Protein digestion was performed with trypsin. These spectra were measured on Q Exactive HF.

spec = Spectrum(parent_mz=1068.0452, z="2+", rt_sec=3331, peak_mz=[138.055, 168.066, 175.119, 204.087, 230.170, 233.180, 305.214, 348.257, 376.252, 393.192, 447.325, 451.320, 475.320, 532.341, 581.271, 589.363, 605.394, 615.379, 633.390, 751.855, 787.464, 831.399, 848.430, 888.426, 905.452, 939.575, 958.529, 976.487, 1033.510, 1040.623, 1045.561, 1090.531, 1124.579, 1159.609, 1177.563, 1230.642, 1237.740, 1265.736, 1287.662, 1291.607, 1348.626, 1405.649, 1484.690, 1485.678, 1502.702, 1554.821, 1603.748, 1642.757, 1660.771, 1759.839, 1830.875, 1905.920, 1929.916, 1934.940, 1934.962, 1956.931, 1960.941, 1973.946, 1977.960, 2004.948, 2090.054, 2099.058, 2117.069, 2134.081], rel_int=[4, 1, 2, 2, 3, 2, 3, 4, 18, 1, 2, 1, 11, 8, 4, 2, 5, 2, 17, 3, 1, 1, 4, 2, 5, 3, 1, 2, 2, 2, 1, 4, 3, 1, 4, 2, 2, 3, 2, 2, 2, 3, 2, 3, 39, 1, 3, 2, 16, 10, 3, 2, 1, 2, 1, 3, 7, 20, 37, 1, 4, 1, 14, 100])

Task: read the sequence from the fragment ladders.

Since the precursor at m/z 1068.0452 has charge 2+, its neutral mass is 2134.076 Da.

y fragments, read from the C-terminus, starting with one water and one proton (19.018):
y1 175.119: +156.101 = R
y3 393.192: +218.073 = maybe A + M(+15.99), or M + S; order not shown
y5 581.271: +188.079 = maybe G + M, or S + T; order not shown
y? 848.430: +267.159 = a gap that this step does not resolve
y? 905.452: +57.022 = G
y? 976.487: +71.035 = A
y? 1033.510: +57.023 = G
y? 1090.531: +57.021 = G
y? 1177.563: +87.032 = S
y? 1291.607: +114.044 = N
y? 1348.626: +57.019 = G
y? 1405.649: +57.023 = G
y? 1502.702: +97.053 = P
y? 1603.748: +101.046 = T
y? 1660.771: +57.023 = G
y? 1759.839: +99.068 = V
Delta (MH+ - last y): 375.24 = A with the terminal +304.21

From the N-terminus, the b series, with one proton (1.007) as its origin:
b1 376.252: +375.245 = A with the terminal +304.21
b2 475.320: +99.068 = V
b3 532.341: +57.021 = G
b4 633.390: +101.049 = T
b6 787.464: +154.074 = maybe G + P; order not shown
b8 958.529: +171.065 = maybe G + N; order not shown
b9 1045.561: +87.032 = S
b? 1159.609: +114.048 = perhaps N, or G + G
b? 1230.642: +71.033 = A
b? 1287.662: +57.020 = G
b? 1554.821: +267.159 = a gap that this step does not resolve

The steps fix [TMTpro]-AVGTPGGNSGGAG{267.159}{188.079}{218.073}R, where a mass stands for residues that they leave open.

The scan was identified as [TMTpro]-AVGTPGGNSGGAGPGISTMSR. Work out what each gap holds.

The gap of 267.159 is PGI, calculated 267.158.
The gap of 188.079 is ST, calculated 188.080.
The gap of 218.073 is MS, calculated 218.073.
The whole peptide comes to 2134.076 Da, against 2134.076 measured.

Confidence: near certain
Peaks accounted for:
m/z 175.119: y1
m/z 305.214: cleaved tag
m/z 348.257: a1
m/z 376.252: b1
m/z 393.192: y3
m/z 447.325: a2
m/z 475.320: b2
m/z 532.341: b3
m/z 581.271: y5
m/z 605.394: a4
m/z 615.379: b4-H2O
m/z 633.390: b4
m/z 751.855: y17++
m/z 787.464: b6
m/z 831.399: y8-NH3
m/z 848.430: y8
m/z 888.426: y9-NH3
m/z 905.452: y9
m/z 958.529: b8
m/z 976.487: y10
m/z 1033.510: y11
m/z 1045.561: b9
m/z 1090.531: y12
m/z 1159.609: b11
m/z 1177.563: y13
m/z 1230.642: b12
m/z 1287.662: b13
m/z 1291.607: y14
m/z 1348.626: y15
m/z 1405.649: y16
m/z 1484.690: y17-H2O
m/z 1485.678: y17-NH3
m/z 1502.702: y17
m/z 1554.821: b16
m/z 1603.748: y18
m/z 1642.757: y19-H2O
m/z 1660.771: y19
m/z 1759.839: y20